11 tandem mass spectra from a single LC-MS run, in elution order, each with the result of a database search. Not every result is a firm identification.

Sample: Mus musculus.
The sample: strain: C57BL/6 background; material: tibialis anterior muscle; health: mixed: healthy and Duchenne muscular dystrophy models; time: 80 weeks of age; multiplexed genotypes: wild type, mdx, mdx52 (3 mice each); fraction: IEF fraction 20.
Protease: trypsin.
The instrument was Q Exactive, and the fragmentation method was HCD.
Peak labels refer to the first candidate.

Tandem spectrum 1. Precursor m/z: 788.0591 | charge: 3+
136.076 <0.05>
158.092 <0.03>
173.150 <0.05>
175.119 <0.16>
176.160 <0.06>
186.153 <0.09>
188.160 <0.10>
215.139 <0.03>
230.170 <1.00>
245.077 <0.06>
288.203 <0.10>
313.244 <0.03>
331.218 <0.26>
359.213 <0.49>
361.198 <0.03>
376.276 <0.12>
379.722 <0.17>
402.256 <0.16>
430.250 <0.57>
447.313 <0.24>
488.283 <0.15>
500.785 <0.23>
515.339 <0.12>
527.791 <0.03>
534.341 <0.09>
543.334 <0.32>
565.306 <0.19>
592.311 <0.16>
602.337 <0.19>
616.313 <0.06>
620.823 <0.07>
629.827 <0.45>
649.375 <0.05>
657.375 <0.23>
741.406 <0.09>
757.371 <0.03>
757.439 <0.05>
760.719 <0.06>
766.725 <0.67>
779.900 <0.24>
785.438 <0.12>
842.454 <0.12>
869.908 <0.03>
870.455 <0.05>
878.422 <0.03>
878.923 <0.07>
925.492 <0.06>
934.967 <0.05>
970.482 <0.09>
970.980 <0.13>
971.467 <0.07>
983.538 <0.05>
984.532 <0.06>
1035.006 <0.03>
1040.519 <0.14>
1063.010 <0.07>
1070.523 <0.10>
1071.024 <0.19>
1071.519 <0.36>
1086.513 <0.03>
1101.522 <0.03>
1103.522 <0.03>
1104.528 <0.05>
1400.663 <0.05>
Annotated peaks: y1 at 376.276 | y3 at 602.337 | y4^2+ at 379.722 | y6^2+ at 500.785 | y7^2+ at 565.306 | y8^2+ at 629.827 | b1 at 359.213 | b2 at 430.250 | b3 at 543.334 | b4 at 657.375 | b5 at 785.438 | b6 at 842.454 | b8 at 1104.528 | y4-NH3 at 741.406 | y5-NH3 at 870.455 | y6-NH3 at 983.538 | y8-H2O^2+ at 620.823 | b7-CH4SO at 925.492 | b8-CH4SO at 1040.519 | b8-H2O at 1086.513 | a1 at 331.218 | a2 at 402.256 | a3 at 515.339 | a5 at 757.439 | parent-CH4SO^3+ at 766.725 | DE internal at 245.077 | cleaved tag at 230.170
Best hit: (+229.16)-EAINQGM(+15.99)DEELERD(-18.01)EK(+229.16)
Probability: 0.75
Alternatives: (+229.16)-EAINQGM(+15.99)DEELERDE(-18.01)K(+229.16), probability 0.10
Positional isomers that this scan does not fully resolve.

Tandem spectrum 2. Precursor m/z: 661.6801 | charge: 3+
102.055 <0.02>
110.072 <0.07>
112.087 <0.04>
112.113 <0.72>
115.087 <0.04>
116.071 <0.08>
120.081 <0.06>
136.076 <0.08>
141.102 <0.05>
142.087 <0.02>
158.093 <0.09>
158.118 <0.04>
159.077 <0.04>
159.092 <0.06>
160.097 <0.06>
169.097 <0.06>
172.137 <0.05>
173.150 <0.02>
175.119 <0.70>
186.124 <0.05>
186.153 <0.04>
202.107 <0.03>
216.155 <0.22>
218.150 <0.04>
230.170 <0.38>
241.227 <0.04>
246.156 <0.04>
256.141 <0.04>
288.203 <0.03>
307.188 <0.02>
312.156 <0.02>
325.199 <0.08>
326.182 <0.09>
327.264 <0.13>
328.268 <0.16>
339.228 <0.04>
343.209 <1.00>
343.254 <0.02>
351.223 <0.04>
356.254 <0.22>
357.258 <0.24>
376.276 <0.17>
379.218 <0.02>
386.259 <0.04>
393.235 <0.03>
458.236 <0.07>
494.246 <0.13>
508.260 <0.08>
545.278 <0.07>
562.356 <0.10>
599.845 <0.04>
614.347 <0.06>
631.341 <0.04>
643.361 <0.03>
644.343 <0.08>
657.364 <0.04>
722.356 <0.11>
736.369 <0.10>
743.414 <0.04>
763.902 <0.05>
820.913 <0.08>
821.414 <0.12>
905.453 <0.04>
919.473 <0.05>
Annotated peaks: y1 at 175.119 | y2 at 246.156 | y3 at 343.209 | y4 at 458.236 | y9^2+ at 631.341 | b1 at 393.235 | b2 at 508.260 | b4 at 722.356 | b7^2+ at 657.364 | b10^2+ at 820.913 | y1-NH3 at 158.093 | y3-H2O at 325.199 | y3-NH3 at 326.182 | imm(R-NH3) at 112.087 | imm(F) at 120.081 | imm(Y) at 136.076 | cleaved tag at 230.170 | b10^2+ iso1 at 821.414
Best hit: (+229.16)-YDVDFK(+229.16)SPDDPAR
Probability: 0.75
Alternatives: none close

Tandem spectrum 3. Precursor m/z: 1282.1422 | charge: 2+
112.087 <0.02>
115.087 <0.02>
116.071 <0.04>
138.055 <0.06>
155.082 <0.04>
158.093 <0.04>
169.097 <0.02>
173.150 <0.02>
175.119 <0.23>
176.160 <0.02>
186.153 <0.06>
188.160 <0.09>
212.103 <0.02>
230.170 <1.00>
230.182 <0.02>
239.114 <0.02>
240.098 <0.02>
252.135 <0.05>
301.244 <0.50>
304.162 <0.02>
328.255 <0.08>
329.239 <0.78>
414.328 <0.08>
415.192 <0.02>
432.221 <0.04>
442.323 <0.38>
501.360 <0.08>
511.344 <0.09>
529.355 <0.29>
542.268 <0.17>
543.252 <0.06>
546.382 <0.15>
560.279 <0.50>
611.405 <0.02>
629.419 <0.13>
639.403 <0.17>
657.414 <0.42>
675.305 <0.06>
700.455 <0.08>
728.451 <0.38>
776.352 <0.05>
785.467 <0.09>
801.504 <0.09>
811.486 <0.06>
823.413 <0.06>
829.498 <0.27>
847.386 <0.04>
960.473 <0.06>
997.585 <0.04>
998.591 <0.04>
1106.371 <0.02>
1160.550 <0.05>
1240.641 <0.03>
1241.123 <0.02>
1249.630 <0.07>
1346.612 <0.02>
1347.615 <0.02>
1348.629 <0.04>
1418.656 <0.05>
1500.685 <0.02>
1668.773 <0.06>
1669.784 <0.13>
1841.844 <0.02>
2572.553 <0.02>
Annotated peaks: y1 at 175.119 | y2 at 304.162 | y3 at 432.221 | y4 at 560.279 | y5 at 675.305 | y6 at 776.352 | y7 at 847.386 | y8 at 960.473 | y10 at 1160.550 | y12 at 1346.612 | b1 at 329.239 | b2 at 442.323 | b3 at 529.355 | b4 at 657.414 | b5 at 728.451 | b6 at 829.498 | b8 at 997.585 | y1-NH3 at 158.093 | y3-NH3 at 415.192 | y4-H2O at 542.268 | y4-NH3 at 543.252 | y14-CH4SO at 1500.685 | y16-CH4SO at 1668.773 | b3-H2O at 511.344 | b4-H2O at 639.403 | b6-H2O at 811.486 | a1 at 301.244 | a2 at 414.328 | a3 at 501.360 | a4 at 629.419 | a5 at 700.455 | a6 at 801.504 | PA internal at 169.097 | imm(R-NH3) at 112.087 | cleaved tag at 230.170 | b8 iso1 at 998.591 | y12 iso1 at 1347.615 | y12 iso2 at 1348.629 | y16-CH4SO iso1 at 1669.784
Best hit: (+229.16)-VLSQATPAM(+15.99)AGEAELATDQQER with an M+2 precursor
Probability: 0.99
Alternatives: none close
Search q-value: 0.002

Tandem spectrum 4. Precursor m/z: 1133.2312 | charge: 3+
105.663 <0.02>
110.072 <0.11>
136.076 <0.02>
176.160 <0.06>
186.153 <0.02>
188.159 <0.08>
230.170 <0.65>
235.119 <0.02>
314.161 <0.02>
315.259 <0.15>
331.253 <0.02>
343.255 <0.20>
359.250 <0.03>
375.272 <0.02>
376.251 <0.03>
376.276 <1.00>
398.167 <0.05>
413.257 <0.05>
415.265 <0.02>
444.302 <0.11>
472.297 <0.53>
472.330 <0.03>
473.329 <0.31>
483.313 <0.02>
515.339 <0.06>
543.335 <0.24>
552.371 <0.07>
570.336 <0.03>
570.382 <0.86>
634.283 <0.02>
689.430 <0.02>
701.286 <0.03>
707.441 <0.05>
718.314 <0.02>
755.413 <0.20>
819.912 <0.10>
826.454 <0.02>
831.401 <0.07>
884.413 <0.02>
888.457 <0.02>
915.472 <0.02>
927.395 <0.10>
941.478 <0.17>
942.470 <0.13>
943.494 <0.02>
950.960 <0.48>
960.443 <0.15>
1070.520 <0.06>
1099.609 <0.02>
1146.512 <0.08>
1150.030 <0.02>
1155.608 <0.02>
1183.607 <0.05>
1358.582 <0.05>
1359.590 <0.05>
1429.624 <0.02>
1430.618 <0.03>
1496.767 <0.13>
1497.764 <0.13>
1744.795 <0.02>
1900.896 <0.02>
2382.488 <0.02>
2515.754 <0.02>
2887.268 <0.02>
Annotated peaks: y1 at 376.276 | y2 at 473.329 | y3 at 570.382 | y4 at 707.441 | y7 at 1099.609 | y11 at 1496.767 | b1 at 343.255 | b2 at 472.297 | b3 at 543.335 | b5 at 755.413 | b6 at 826.454 | b7 at 941.478 | b8 at 1070.520 | b9 at 1183.607 | b13^2+ at 819.912 | b15^2+ at 950.960 | y1-NH3 at 359.250 | y3-H2O at 552.371 | y4-H2O at 689.430 | a1 at 315.259 | a2 at 444.302 | a3 at 515.339 | a9 at 1155.608 | HP internal at 235.119 | DPGQ internal at 398.167 | PRSDFD internal at 718.314 | imm(H) at 110.072 | imm(Y) at 136.076 | cleaved tag at 230.170 | y11 iso1 at 1497.764
Best hit: (+229.16)-LEAPDADELPRSDFDPGQDTYQHPPK(+229.16) with an M+1 precursor
Probability: 0.95
Alternatives: none close
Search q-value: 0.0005

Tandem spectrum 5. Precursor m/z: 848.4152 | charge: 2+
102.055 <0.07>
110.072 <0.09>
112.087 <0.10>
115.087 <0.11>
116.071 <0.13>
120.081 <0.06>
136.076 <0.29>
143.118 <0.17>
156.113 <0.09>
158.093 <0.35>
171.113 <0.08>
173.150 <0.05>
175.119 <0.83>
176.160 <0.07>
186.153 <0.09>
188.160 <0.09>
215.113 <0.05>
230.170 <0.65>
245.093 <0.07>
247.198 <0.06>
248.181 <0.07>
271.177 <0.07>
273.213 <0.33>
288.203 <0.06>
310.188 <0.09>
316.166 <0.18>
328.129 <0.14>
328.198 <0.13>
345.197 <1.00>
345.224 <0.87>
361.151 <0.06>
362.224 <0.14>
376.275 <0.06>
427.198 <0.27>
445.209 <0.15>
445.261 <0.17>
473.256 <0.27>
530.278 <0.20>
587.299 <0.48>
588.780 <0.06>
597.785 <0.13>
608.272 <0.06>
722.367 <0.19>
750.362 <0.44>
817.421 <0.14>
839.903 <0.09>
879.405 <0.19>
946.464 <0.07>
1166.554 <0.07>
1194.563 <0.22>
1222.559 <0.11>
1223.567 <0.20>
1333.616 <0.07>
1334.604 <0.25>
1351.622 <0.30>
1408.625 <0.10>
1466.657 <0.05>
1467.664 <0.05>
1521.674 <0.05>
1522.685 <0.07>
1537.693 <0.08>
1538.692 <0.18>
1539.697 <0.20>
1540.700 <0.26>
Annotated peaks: y1 at 175.119 | y2 at 288.203 | y3 at 345.224 | y7 at 817.421 | y8 at 946.464 | y10 at 1166.554 | y11 at 1223.567 | b1 at 345.197 | b2 at 473.256 | b3 at 530.278 | b4 at 587.299 | b5 at 750.362 | b6 at 879.405 | b9 at 1222.559 | b11 at 1408.625 | y1-NH3 at 158.093 | y2-NH3 at 271.177 | y3-NH3 at 328.198 | y12-NH3 at 1334.604 | a2 at 445.261 | a5 at 722.367 | a9 at 1194.563 | parent-NH3^2+ at 839.903 | GL-CO internal at 143.118 | GL internal at 171.113 | D(-18.01)F internal at 245.093 | imm(E) at 102.055 | imm(R-NH3) at 112.087 | imm(F) at 120.081 | imm(Y) at 136.076 | cleaved tag at 230.170
Best hit: (+229.16)-DQGGYED(-18.01)FVEGLR
Probability: 0.85
Alternatives: none close
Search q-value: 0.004

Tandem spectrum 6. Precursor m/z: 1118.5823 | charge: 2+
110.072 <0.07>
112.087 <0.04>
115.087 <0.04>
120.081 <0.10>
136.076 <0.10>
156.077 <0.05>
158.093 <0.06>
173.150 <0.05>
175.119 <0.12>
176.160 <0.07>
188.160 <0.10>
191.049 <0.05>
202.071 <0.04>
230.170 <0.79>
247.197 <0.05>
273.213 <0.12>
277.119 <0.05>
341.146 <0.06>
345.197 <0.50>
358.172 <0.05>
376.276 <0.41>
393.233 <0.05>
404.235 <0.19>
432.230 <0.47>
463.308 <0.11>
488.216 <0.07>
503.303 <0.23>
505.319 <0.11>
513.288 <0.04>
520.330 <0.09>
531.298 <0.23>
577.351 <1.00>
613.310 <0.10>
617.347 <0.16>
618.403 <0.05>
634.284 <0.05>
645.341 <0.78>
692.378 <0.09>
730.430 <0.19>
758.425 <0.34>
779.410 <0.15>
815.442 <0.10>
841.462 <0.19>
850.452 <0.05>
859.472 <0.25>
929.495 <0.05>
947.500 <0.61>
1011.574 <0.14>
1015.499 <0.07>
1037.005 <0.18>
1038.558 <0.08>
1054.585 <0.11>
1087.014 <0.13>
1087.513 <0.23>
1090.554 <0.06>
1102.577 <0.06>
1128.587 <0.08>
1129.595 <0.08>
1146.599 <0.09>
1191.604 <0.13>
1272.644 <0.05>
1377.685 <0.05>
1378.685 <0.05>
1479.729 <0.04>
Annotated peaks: y1 at 376.276 | y2 at 463.308 | y3 at 520.330 | y4 at 577.351 | y5 at 692.378 | y6 at 779.410 | y7 at 850.452 | y8 at 947.500 | y9 at 1090.554 | y10 at 1191.604 | y11 at 1377.685 | b1 at 345.197 | b2 at 432.230 | b3 at 531.298 | b4 at 645.341 | b5 at 758.425 | b6 at 859.472 | b8 at 1146.599 | y8-H2O at 929.495 | b3-H2O at 513.288 | b6-H2O at 841.462 | b8-H2O at 1128.587 | a2 at 404.235 | a3 at 503.303 | a4 at 617.347 | a5 at 730.430 | cleaved tag at 230.170 | b8-H2O iso1 at 1129.595 | y11 iso1 at 1378.685
Best hit: (+229.16)-DSVNLTWTE(+14.02)PASDGGSK(+229.16)
Probability: 0.90
Alternatives: none close
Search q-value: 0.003

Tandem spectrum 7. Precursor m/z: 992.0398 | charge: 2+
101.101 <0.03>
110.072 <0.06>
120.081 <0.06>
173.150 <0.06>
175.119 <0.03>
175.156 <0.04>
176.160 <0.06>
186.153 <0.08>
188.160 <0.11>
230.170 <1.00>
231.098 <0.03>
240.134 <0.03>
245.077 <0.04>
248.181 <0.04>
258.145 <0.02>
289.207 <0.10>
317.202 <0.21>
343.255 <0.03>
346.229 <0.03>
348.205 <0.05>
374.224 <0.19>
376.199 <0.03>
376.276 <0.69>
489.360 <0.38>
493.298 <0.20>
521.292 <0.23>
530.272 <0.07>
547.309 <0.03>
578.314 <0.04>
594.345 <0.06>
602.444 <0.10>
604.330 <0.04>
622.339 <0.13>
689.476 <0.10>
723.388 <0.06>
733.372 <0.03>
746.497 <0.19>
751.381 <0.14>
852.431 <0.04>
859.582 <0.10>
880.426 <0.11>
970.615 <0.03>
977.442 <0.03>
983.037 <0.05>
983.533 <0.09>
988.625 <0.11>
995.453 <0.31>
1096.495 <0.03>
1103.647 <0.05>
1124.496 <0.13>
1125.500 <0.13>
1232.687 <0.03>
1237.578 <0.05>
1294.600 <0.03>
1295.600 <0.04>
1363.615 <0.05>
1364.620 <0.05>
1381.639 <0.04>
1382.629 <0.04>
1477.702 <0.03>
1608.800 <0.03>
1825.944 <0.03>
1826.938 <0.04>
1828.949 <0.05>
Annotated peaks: y1 at 376.276 | y2 at 489.360 | y3 at 602.444 | y4 at 689.476 | y5 at 746.497 | y6 at 859.582 | y7 at 988.625 | y8 at 1103.647 | y9 at 1232.687 | b1 at 317.202 | b2 at 374.224 | b3 at 521.292 | b4 at 622.339 | b5 at 751.381 | b6 at 880.426 | b7 at 995.453 | b8 at 1124.496 | b9 at 1237.578 | b10 at 1294.600 | b11 at 1381.639 | y7-H2O at 970.615 | y11-NH3^2+ at 723.388 | b4-H2O at 604.330 | b5-H2O at 733.372 | b7-H2O at 977.442 | b11-H2O at 1363.615 | a1 at 289.207 | a2 at 346.229 | a3 at 493.298 | a4 at 594.345 | a6 at 852.431 | a8 at 1096.495 | parent-H2O^2+ at 983.037 | parent-NH3^2+ at 983.533 | TE internal at 231.098 | LGS-H2O internal at 240.134 | ED internal at 245.077 | LGS internal at 258.145 | imm(F) at 120.081 | cleaved tag at 230.170 | b8 iso1 at 1125.500 | b10 iso1 at 1295.600 | b11-H2O iso1 at 1364.620
Best hit: (+229.16)-SGFTEEDELGSILK(+229.16)
Probability: 0.75
Alternatives: none close

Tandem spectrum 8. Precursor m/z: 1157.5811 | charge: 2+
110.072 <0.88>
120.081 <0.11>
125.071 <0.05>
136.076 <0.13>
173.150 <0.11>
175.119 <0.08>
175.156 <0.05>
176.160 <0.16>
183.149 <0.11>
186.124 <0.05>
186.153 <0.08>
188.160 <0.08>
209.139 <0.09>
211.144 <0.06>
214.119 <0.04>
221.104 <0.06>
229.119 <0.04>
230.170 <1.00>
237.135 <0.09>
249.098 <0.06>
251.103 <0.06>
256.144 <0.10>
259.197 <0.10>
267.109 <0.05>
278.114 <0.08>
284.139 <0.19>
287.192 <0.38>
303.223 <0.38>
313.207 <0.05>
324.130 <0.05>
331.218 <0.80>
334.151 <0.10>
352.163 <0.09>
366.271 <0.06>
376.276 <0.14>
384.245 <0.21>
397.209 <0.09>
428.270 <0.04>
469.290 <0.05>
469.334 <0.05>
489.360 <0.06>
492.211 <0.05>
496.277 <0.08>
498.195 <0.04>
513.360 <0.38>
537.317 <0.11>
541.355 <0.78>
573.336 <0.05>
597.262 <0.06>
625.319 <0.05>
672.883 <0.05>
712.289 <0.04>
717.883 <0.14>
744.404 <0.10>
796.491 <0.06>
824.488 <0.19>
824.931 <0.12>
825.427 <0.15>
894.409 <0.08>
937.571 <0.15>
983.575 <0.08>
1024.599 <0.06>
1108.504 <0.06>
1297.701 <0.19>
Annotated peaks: b1 at 331.218 | b2 at 428.270 | b3 at 541.355 | b5 at 824.488 | b6 at 937.571 | b7 at 1024.599 | b10 at 1297.701 | b11^2+ at 717.883 | b13^2+ at 824.931 | a1 at 303.223 | a3 at 513.360 | a5 at 796.491 | PI-CO internal at 183.149 | NV-CO internal at 186.124 | HV-CO internal at 209.139 | PI internal at 211.144 | NV internal at 214.119 | HV internal at 237.135 | EH-H2O internal at 249.098 | PW-CO internal at 256.144 | EH internal at 267.109 | YN internal at 278.114 | PW internal at 284.139 | GEH internal at 324.130 | HVD internal at 352.163 | VDYN internal at 492.211 | imm(H) at 110.072 | imm(Y) at 136.076 | cleaved tag at 230.170 | b13^2+ iso1 at 825.427
Best hit: (+229.16)-TPIPWLSSGEHVDYNVDVG
Probability: 0.99
Alternatives: none close
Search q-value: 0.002

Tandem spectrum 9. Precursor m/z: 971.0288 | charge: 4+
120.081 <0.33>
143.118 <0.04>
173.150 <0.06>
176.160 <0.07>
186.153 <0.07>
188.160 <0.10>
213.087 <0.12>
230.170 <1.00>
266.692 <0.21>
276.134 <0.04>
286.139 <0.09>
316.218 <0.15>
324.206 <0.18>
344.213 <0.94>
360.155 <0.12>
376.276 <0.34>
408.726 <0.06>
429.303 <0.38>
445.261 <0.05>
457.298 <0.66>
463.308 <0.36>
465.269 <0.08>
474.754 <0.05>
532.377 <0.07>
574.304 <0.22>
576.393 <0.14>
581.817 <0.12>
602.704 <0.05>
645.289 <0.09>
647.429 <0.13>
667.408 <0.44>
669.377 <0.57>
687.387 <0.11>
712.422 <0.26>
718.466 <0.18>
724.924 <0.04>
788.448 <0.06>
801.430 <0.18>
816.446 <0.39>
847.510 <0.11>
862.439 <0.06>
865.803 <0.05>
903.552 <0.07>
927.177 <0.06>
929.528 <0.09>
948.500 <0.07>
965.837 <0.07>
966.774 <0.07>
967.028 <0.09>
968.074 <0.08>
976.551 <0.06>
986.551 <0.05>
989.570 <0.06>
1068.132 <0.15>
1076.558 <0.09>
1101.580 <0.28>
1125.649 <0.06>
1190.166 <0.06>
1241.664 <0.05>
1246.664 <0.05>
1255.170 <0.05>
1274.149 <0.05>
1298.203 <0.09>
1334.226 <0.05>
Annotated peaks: y1 at 376.276 | y2 at 463.308 | y3 at 576.393 | y4 at 647.429 | y5 at 718.466 | y6 at 847.510 | y7 at 976.551 | y8^2+ at 667.408 | y9^2+ at 724.924 | y10^2+ at 903.552 | y10^3+ at 602.704 | y11^2+ at 968.074 | y13^2+ at 1068.132 | y13^3+ at 712.422 | y14^2+ at 1125.649 | y15^2+ at 1190.166 | y17^2+ at 1298.203 | y17^3+ at 865.803 | y19^3+ at 927.177 | b1 at 344.213 | b2 at 457.298 | b4 at 669.377 | b5 at 816.446 | b6 at 929.528 | b7 at 986.551 | b8 at 1101.580 | b19^2+ at 1274.149 | a1 at 316.218 | a2 at 429.303 | a5 at 788.448 | PD internal at 213.087 | LGD internal at 286.139 | PDF internal at 360.155 | PDFLGD internal at 645.289 | K(+229.16)EEA internal at 687.387 | imm(F) at 120.081 | cleaved tag at 230.170
Best hit: (+229.16)-NLPDFLGDLASEEDSIEK(+229.16)DK(+229.16)EEAAISK(+229.16) with an M+1 precursor
Probability: 0.99
Alternatives: none close
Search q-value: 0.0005

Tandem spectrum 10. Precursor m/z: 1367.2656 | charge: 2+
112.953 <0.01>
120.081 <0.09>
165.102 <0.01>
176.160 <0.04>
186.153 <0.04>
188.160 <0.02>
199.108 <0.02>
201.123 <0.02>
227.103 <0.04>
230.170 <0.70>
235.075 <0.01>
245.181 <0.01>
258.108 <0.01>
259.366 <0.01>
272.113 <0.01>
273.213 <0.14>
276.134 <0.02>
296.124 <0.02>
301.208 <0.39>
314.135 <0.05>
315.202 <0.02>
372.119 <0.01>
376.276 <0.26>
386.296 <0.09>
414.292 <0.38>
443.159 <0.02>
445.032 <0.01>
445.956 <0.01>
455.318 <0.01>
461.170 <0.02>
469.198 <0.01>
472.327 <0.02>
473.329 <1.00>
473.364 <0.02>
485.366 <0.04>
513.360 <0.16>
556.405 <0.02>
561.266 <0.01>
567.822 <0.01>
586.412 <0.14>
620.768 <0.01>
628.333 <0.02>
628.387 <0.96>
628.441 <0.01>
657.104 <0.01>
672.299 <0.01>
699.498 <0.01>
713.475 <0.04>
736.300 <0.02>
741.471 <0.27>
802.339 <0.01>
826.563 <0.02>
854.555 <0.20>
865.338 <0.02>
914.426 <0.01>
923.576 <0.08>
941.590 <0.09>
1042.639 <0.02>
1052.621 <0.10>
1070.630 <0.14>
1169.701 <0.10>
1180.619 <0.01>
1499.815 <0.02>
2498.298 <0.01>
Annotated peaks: y1 at 376.276 | y2 at 473.329 | y3 at 586.412 | y4 at 699.498 | b1 at 301.208 | b2 at 414.292 | b3 at 513.360 | b4 at 628.387 | b5 at 741.471 | b6 at 854.555 | b7 at 941.590 | b8 at 1070.630 | b9 at 1169.701 | y2-H2O at 455.318 | b7-H2O at 923.576 | b8-H2O at 1052.621 | a1 at 273.213 | a2 at 386.296 | a3 at 485.366 | a5 at 713.475 | a6 at 826.563 | a8 at 1042.639 | PE-CO internal at 199.108 | LS internal at 201.123 | PE internal at 227.103 | SM(+15.99) internal at 235.075 | QE internal at 258.108 | FQ internal at 276.134 | PES-H2O internal at 296.124 | PES internal at 314.135 | PESM(+15.99) internal at 461.170 | PESM(+15.99)FQ internal at 736.300 | imm(F) at 120.081 | cleaved tag at 230.170
Best hit: (+229.16)-ALVDILSEVPESM(+15.99)FQEILPK(+229.16) with an M+1 precursor
Probability: 0.95
Alternatives: (+229.16)-ALVDILSEVP(+15.99)ESMFQEILPK(+229.16) with an M+1 precursor, probability 0.05
Positional isomers that this scan does not fully resolve.
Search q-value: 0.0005

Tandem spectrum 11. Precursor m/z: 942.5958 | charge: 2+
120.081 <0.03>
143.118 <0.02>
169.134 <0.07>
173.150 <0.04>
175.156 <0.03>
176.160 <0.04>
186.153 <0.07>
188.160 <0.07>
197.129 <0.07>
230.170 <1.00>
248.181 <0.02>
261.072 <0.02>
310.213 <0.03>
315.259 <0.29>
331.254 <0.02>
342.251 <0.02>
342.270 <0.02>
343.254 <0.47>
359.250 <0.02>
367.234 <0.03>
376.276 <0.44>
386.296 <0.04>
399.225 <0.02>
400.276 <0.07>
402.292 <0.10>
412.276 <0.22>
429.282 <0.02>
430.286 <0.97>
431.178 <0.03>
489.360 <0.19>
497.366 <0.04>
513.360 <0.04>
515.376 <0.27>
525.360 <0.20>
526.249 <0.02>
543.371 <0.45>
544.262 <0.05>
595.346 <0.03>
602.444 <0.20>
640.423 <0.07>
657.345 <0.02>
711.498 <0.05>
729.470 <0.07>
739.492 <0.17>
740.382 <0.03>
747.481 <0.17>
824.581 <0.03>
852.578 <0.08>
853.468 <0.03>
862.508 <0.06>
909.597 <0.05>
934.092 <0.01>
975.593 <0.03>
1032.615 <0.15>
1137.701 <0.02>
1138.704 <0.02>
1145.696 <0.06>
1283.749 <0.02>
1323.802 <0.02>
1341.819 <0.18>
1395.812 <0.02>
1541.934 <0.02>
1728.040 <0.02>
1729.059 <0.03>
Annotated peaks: -
Best hit: no reliable match